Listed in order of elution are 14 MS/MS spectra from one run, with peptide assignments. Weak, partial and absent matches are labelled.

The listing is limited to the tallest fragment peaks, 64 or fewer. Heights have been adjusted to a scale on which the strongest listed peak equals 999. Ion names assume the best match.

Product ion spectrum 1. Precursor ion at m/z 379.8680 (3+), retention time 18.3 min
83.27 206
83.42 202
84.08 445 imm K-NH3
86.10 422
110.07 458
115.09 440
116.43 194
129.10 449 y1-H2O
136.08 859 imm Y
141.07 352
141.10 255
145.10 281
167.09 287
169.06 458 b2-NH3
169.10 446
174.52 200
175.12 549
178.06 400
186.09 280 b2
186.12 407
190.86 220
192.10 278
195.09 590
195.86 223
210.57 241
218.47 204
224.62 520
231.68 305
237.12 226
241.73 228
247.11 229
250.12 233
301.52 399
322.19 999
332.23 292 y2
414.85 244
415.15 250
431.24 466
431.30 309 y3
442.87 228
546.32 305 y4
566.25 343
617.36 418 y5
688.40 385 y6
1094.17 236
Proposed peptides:
1. ANYTAADVK(+57.02)K, probability 55%
2. ANYTAADVKK(+57.02), probability 20%

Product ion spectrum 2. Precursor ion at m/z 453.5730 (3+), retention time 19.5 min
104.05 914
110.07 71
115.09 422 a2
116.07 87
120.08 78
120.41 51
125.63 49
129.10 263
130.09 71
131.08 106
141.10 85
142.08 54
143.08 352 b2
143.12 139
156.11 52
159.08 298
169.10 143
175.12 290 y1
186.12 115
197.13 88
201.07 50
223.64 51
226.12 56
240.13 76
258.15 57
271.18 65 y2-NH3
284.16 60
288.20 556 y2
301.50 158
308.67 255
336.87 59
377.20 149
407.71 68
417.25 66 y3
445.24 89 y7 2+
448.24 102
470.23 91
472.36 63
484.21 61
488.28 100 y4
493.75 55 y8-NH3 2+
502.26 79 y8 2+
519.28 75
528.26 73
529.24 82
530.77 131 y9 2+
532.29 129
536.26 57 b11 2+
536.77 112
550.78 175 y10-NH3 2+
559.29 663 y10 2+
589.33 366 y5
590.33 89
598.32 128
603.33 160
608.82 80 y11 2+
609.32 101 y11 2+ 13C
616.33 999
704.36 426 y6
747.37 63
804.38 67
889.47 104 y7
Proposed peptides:
1. AAVGGNK(+57.02)DTAEIR, probability 75%

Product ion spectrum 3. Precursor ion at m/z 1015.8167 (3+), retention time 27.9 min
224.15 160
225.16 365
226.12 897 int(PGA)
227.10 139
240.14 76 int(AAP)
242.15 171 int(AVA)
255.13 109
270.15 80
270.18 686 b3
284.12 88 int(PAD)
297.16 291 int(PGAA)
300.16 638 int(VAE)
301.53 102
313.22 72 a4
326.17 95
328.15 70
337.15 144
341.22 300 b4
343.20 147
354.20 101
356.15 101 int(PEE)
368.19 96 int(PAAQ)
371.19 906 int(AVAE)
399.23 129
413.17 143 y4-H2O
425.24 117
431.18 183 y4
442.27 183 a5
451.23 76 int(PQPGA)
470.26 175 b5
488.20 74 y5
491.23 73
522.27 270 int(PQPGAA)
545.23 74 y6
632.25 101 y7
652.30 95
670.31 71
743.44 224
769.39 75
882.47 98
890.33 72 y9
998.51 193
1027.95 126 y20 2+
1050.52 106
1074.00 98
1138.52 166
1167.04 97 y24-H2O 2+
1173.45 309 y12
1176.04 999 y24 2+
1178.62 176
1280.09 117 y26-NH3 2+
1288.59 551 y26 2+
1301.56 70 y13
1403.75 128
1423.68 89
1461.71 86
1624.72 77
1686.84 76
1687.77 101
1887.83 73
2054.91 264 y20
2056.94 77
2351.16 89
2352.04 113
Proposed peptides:
1. VAVAEPQPGAAPAAQKEEKPADEESGGPEEG, probability 90%
PTMs: none
Molecular formula: C128H201N35O51
Taxon: Streptomyces peucetius

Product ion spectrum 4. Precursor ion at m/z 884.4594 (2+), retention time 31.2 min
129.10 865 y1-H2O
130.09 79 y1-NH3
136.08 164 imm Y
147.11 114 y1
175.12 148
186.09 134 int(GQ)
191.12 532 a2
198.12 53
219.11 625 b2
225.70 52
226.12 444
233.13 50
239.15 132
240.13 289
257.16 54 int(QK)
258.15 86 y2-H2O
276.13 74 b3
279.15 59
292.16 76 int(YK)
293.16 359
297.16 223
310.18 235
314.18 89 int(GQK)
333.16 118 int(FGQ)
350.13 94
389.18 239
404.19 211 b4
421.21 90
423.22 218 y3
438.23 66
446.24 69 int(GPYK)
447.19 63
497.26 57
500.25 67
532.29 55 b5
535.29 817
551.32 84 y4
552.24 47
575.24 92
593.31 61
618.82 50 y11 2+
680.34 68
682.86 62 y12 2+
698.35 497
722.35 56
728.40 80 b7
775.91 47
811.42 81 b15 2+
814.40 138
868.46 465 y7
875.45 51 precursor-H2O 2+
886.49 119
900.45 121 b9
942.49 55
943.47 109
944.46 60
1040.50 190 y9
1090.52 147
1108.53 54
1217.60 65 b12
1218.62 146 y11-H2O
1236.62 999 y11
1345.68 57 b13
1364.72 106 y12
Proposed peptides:
1. AFGQKPVGN(+0.98)GPYKFEK, probability 99%
PTMs: deamidation on N9
Molecular formula: C83H122N20O23
Taxon: Streptomyces peucetius

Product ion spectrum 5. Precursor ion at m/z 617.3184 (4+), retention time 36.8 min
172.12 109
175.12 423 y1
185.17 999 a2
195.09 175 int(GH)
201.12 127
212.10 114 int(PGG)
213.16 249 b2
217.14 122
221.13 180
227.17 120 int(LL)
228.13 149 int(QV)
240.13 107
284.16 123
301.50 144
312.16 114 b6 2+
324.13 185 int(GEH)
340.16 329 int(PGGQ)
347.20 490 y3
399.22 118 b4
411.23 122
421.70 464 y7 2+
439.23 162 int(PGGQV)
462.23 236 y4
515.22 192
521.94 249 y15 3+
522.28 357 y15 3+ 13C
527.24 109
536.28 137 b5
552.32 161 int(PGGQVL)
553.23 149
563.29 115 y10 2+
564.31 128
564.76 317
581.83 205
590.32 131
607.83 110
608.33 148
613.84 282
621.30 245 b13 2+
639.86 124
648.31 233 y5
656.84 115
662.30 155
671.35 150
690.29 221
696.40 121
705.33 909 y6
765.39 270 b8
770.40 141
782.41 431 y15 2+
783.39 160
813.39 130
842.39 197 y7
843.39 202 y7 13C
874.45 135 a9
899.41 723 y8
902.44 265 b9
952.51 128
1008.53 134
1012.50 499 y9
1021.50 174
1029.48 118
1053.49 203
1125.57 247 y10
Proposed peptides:
1. LVGEHSAAHPGGQVLLGHGWDATR at M+1, probability 99%
PTMs: none
Molecular formula: C108H165N35O32

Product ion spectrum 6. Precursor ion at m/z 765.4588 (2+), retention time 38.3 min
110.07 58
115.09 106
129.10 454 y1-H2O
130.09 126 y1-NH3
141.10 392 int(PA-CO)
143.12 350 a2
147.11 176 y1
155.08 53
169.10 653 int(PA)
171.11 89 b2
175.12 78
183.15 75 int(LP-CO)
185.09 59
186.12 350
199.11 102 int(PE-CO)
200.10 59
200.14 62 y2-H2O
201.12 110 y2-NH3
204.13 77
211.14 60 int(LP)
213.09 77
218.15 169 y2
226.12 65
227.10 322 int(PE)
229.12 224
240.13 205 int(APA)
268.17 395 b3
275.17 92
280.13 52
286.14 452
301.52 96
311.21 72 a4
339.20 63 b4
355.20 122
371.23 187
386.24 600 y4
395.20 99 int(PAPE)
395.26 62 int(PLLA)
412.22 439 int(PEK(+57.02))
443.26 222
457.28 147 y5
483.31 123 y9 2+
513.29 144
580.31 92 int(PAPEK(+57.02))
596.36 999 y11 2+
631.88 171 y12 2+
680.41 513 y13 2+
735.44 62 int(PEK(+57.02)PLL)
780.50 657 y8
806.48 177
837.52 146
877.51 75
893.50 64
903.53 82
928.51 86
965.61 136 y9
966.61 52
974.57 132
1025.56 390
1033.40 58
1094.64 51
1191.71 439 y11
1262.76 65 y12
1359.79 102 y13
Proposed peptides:
1. GLPAPEK(+57.02)PLLAPAAK, probability 70%

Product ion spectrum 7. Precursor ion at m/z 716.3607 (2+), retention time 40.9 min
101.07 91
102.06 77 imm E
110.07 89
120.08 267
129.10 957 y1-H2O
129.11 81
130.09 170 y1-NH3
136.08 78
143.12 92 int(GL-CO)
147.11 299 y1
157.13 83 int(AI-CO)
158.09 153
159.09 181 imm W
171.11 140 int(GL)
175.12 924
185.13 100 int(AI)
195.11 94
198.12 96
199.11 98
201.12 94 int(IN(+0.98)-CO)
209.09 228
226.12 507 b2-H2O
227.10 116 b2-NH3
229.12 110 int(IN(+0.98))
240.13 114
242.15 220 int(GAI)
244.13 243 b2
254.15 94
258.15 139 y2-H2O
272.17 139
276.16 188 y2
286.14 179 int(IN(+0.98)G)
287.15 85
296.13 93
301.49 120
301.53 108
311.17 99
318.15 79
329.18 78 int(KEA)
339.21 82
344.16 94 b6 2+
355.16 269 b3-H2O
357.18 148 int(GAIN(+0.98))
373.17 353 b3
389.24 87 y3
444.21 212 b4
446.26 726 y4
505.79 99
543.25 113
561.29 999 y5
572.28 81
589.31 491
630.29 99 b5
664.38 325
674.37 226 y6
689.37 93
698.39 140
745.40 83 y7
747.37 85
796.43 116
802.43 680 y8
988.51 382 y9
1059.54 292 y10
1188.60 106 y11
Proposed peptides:
1. DKEAWGAIN(+0.98)GLEK, probability 99%
PTMs: deamidation on N9
Molecular formula: C63H98N16O22

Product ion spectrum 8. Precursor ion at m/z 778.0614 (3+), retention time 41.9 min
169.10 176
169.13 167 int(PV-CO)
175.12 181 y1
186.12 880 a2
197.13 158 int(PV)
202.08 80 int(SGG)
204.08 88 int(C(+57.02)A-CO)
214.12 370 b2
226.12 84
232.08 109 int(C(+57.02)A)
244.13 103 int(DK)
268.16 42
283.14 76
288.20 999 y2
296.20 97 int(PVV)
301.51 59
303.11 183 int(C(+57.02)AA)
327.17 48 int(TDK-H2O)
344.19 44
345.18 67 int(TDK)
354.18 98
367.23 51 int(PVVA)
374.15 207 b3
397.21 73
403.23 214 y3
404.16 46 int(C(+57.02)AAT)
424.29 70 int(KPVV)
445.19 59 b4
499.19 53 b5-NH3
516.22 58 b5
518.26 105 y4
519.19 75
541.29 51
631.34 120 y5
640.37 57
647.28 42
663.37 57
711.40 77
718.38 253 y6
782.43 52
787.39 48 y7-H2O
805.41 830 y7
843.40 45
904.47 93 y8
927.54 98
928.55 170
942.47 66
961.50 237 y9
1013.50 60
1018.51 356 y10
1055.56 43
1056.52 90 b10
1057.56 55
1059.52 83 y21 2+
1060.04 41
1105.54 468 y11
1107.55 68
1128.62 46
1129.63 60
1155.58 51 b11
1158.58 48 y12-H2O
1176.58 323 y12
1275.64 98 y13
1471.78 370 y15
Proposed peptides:
1. NVC(+57.02)AATDKPVVASGGVSSLDDLR at M+1, probability 99%
PTMs: carbamidomethylation on C3
Molecular formula: C96H163N29O36S
Taxon: Streptomyces peucetius

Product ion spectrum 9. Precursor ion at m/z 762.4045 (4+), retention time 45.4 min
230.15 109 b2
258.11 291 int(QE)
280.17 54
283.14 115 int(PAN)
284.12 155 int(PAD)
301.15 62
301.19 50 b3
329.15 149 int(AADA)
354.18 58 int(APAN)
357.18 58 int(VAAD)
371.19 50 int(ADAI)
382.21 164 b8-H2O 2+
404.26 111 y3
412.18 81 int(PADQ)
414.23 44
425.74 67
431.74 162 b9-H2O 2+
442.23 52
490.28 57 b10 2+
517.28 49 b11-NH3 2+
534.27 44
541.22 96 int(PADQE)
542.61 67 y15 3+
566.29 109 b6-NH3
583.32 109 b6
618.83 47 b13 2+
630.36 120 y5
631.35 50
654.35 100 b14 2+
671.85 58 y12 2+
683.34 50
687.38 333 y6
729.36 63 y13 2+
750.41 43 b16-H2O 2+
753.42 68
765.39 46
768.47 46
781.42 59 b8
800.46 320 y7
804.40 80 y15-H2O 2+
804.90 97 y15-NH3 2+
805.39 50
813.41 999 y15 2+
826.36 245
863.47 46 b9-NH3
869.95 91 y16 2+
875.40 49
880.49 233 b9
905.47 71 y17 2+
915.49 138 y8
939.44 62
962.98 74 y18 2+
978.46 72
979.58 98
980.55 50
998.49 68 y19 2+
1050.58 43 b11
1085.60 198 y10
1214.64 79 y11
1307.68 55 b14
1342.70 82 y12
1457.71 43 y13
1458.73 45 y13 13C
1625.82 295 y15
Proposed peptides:
1. TKAPANPTVVAADAIPADQEGLDIGPETRK at M+1, probability 99%
PTMs: none
Molecular formula: C131H217N37O46

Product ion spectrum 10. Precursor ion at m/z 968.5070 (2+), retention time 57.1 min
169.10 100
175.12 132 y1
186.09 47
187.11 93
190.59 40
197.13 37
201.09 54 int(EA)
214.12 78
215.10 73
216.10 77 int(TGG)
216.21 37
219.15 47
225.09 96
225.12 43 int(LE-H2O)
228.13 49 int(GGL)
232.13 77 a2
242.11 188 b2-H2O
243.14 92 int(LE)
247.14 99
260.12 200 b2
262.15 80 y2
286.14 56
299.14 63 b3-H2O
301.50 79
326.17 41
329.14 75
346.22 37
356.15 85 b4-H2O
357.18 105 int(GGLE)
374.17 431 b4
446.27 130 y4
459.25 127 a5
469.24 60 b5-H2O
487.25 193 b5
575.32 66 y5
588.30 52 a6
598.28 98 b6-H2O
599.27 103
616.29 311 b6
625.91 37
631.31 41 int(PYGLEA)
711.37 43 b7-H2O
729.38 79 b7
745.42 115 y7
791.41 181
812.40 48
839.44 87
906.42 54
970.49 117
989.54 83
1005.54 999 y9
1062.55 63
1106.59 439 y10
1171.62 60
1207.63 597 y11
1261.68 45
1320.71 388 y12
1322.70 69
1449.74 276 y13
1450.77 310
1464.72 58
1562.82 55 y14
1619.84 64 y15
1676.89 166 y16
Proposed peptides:
1. (+57.02)-TTGGLELTTPYGLEAISR, probability 45%

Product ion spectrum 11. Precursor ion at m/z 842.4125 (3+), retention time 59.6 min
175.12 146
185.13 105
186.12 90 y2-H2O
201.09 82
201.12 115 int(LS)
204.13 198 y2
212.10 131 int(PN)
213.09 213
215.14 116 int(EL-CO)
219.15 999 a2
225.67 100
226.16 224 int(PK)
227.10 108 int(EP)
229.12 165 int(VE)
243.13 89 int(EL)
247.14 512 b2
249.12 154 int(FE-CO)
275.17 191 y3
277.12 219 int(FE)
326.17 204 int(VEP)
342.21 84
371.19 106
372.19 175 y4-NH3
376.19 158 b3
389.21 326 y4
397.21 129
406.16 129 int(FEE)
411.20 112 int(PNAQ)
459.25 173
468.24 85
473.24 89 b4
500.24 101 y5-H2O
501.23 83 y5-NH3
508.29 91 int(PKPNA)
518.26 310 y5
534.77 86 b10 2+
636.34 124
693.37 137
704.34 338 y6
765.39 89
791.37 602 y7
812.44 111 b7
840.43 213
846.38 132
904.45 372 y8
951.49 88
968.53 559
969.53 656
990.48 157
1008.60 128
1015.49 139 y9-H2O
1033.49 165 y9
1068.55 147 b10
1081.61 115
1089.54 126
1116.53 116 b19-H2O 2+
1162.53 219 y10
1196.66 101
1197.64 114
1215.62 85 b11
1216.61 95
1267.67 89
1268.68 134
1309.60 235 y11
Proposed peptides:
1. FVEPKPNAQGFFEELSWENAGK at M+1, probability 99%
PTMs: none
Molecular formula: C117H166N28O35

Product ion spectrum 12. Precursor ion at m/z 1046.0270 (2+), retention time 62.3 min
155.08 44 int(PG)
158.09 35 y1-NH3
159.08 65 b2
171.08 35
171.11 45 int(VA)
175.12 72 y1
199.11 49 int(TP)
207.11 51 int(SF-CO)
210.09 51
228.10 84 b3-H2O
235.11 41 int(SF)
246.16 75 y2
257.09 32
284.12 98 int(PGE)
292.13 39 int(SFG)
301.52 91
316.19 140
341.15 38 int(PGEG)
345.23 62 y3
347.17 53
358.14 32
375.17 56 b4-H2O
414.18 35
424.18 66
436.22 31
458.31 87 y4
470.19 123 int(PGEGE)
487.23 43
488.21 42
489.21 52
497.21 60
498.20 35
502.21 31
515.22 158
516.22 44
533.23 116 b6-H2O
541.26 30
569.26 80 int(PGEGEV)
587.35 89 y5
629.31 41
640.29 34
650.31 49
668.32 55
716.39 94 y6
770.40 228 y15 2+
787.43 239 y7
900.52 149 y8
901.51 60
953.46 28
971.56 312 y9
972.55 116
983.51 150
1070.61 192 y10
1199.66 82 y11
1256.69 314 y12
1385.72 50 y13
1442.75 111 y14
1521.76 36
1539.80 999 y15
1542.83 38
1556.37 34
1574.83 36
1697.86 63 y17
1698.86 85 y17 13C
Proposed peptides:
1. GTSFGTPGEGEVALAEEIVAR at M+1, probability 99%
PTMs: none
Molecular formula: C90H144N24O33
Taxon: Streptomyces peucetius

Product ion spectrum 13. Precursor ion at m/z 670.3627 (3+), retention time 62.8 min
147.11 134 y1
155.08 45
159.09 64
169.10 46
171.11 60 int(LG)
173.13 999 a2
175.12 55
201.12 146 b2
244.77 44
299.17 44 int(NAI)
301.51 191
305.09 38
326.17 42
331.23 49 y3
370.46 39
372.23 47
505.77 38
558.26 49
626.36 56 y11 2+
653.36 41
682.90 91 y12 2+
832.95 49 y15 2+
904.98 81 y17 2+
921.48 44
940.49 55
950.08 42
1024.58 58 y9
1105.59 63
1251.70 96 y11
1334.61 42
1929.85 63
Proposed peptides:
1. SLGSDNAINIVH(+57.02)ATVEALK, probability 30%
2. SLGSDNAINIVHATVE(+57.02)ALK, probability 10%

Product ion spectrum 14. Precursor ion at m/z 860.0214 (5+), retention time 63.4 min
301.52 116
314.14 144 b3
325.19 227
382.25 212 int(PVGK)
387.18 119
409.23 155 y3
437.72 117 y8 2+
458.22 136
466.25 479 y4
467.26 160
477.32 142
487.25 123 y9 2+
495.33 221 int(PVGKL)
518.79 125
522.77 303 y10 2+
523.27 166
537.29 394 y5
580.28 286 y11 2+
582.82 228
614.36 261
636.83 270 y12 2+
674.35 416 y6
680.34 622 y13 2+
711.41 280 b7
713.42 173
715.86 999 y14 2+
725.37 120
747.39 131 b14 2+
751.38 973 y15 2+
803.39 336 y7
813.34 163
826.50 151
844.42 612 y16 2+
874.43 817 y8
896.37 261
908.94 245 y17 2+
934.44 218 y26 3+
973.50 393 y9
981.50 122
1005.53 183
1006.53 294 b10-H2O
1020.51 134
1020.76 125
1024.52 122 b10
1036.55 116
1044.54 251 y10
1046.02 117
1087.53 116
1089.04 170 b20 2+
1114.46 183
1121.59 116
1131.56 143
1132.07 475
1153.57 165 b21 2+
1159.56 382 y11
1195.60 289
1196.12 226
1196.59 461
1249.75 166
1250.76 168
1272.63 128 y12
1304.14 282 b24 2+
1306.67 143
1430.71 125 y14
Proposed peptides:
1. TDPVGKLPSELDQLPDRDAEETAEWAASLDAVAEHAGPHR at M+2, probability 99%
PTMs: none
Molecular formula: C184H285N53O66
Taxon: Streptomyces peucetius

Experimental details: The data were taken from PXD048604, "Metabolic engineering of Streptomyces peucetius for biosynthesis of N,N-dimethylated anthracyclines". The sample is from Streptomyces peucetius subsp. caesius. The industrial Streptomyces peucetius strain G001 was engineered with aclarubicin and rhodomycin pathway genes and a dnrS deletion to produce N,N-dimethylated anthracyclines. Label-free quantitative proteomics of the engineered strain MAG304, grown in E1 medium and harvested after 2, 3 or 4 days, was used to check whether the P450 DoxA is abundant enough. Digested with trypsin. Which instrument and fragmentation? Q Exactive HF and HCD.